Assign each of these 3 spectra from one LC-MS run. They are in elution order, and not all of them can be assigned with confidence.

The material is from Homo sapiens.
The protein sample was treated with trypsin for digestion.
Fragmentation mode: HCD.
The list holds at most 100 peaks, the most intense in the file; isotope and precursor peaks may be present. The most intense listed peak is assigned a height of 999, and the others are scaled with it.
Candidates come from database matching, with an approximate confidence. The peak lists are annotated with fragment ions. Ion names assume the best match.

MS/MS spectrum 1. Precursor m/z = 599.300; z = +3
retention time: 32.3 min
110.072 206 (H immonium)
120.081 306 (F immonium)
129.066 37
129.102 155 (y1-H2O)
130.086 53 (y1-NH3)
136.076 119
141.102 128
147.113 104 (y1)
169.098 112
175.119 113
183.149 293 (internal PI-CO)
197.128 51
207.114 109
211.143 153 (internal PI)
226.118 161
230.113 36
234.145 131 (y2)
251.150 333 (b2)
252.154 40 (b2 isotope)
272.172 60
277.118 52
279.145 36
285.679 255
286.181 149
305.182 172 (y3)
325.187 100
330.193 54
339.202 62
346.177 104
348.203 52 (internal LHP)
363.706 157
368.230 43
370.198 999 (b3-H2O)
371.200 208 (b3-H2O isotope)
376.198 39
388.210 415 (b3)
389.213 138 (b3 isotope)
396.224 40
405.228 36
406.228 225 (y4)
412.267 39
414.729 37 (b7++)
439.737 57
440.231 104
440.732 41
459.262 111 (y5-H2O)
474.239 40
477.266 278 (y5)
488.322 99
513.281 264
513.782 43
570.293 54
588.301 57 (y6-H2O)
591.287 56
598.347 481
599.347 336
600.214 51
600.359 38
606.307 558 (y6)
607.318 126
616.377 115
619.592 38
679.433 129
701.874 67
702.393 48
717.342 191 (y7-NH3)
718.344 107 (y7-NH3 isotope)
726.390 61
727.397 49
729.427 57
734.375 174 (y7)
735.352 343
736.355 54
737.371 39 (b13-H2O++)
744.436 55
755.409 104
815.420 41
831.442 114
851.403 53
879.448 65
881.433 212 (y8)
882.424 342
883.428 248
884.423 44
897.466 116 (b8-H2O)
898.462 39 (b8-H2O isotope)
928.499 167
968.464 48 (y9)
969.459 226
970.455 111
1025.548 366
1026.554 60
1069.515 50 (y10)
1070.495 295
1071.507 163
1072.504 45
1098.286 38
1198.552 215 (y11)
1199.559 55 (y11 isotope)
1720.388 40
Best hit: HLHPIQ[Deamidated]TSFQEATASK
Confidence: more likely than not, 75%
Not ruled out: HLHPIQTSFQ[Deamidated]EATASK (less likely, 10%)
The site of the modification is ambiguous.
Precursor neutral mass: 1794.878 Da

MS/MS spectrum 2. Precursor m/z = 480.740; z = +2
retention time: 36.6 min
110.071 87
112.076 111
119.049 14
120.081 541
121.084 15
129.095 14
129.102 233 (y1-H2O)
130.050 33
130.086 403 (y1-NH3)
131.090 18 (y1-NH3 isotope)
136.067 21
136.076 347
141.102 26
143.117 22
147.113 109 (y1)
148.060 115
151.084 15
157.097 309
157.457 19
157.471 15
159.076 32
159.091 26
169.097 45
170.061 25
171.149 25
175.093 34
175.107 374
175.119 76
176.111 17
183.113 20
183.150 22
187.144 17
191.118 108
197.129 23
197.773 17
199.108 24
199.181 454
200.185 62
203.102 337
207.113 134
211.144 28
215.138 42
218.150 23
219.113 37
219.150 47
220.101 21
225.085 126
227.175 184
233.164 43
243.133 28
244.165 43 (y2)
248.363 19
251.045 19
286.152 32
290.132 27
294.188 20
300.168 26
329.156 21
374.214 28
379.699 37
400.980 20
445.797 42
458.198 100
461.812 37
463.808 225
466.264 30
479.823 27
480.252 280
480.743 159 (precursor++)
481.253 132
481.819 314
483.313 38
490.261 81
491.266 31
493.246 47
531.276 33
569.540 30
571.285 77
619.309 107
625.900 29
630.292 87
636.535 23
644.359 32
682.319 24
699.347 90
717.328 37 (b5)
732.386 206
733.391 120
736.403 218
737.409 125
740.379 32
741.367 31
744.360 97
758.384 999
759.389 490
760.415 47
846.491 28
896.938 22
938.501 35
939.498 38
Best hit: [Acetyl]-C[Carbamidomethyl]NLMRPK
Confidence: less likely, 35%
Precursor neutral mass: 959.465 Da

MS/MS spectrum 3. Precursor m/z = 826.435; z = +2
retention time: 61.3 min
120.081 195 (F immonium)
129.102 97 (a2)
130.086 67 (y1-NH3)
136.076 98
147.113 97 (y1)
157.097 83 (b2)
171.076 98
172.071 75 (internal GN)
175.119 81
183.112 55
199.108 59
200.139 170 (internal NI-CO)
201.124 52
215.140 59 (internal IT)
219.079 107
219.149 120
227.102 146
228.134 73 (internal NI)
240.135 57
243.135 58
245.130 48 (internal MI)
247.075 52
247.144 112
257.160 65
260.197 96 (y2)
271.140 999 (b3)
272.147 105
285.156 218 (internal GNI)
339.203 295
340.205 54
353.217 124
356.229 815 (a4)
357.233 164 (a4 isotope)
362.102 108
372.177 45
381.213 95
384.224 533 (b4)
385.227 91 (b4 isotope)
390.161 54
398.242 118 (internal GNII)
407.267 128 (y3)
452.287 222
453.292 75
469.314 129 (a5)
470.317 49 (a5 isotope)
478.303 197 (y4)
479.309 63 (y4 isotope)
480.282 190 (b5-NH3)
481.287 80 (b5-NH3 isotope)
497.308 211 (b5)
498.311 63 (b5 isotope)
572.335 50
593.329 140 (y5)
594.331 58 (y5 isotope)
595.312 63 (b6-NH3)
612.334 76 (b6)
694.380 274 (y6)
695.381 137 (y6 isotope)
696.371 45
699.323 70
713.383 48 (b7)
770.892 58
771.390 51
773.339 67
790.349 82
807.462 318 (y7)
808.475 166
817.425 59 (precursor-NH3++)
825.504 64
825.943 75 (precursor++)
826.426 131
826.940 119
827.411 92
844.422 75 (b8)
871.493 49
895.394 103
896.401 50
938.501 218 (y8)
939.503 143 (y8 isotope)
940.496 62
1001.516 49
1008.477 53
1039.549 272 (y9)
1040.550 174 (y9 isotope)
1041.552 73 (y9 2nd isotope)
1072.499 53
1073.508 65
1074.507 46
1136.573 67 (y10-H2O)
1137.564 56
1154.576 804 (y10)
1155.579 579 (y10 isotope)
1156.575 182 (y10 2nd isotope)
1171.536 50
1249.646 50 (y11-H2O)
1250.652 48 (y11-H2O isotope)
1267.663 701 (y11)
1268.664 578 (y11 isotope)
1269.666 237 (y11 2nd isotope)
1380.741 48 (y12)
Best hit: VGNIIDTMITDAFLK selected as M+1
Confidence: highly likely, 90%
Formula: C74H123N17O23S
Cleavages seen: 13 of 14
Precursor neutral mass: 1650.855 Da (M+1 peak)